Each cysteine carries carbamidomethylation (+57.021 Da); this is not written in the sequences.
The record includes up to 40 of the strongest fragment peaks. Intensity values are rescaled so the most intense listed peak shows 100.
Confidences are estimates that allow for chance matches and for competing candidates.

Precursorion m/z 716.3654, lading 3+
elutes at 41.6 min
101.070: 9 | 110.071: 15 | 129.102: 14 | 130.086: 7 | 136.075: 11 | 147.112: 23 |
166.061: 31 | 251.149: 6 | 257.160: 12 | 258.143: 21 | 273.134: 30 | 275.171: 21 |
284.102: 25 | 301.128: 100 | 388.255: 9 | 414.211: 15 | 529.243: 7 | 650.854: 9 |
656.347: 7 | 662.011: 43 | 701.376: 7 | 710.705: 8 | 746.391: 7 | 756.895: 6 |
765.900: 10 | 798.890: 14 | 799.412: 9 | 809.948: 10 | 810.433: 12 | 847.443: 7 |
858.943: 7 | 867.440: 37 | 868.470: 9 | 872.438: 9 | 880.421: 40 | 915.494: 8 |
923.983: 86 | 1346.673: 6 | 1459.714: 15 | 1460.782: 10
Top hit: YHIDGARFLNLTENDIQK
Probability correct: 99%
Mods: none; Elemental formula: C95H147N27O30; Calculated monoisotopic mass: 2146.0807 Da; Precursor error: -3.0 ppm; Intensity explained: 71%; Organism: Homo sapiens; Precursor neutral mass: 2146.074 Da; Residues whose order the peaks leave open: G5-T12, E13-D15
Peaks accounted for:
| m/z | ion |
|---|---|
| 301.128 | b2 |
| 923.983 | y16^2+ |
| 662.011 | y17^3+ |
| 880.421 | b15^2+ |
| 867.440 | y15^2+ |
| 273.134 | a2 |
| 147.112 | y1 |
| 258.143 | y2-NH3 |
| 275.171 | y2 |
| 414.211 | b3 |
| 110.071 | immonium H |
| 129.102 | y1-H2O |
| 257.160 | y2-H2O |
| 136.075 | immonium Y |
| 388.255 | y3 |
| 101.070 | immonium Q |
| 130.086 | y1-NH3 |
| 701.376 | b12^2+ |
| 529.243 | b4 |
| 858.943 | y15-NH3^2+ |
| 251.149 | internal HI |

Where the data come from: Biological source: Homo sapiens. Peptides were generated by digestion with trypsin. Fragment ions were generated by HCD.